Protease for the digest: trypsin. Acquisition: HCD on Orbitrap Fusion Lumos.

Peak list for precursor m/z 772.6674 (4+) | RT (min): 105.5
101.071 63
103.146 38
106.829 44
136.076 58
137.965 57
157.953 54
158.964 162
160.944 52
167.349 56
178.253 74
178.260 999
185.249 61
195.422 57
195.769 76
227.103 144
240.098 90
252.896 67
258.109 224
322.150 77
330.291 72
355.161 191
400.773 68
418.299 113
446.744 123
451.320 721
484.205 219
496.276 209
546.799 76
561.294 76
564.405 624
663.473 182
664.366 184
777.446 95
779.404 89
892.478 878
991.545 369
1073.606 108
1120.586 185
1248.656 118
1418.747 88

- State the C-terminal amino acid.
  Residue: lysine (K).

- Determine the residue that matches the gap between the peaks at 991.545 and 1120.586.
  The two peaks differ by 129.041; this matches glutamate (E), residue mass 129.043.

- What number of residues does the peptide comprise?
  Length: 21 residues.

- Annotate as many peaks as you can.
  Q immonium 101.071, Y immonium 136.076, int PE 227.103, int EQ-H2O 240.098, int EQ 258.109, int PEQ 355.161, b1 418.299, y1 451.320, int PEQE 484.205, y2 564.405, y3 663.473, b3 664.366, b4 777.446, b5 892.478, b6 991.545, y6 1073.606, b7 1120.586, b8 1248.656, b10 1418.747

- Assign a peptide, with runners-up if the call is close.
  (tmtpro)-LMDLDVEQLGIPEQEYSC(cam)VIK(tmtpro)
How sure: fairly high

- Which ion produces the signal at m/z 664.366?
  Assignment for m/z 664.366: b3, i.e. the first 3 residues (LMD), charge 1+.

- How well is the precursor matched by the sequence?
  The deviation from the calculated m/z of 772.6614 is +7.8 ppm.

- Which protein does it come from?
  Proliferating cell nuclear antigen (Pcna, P17918), residues 118 to 138.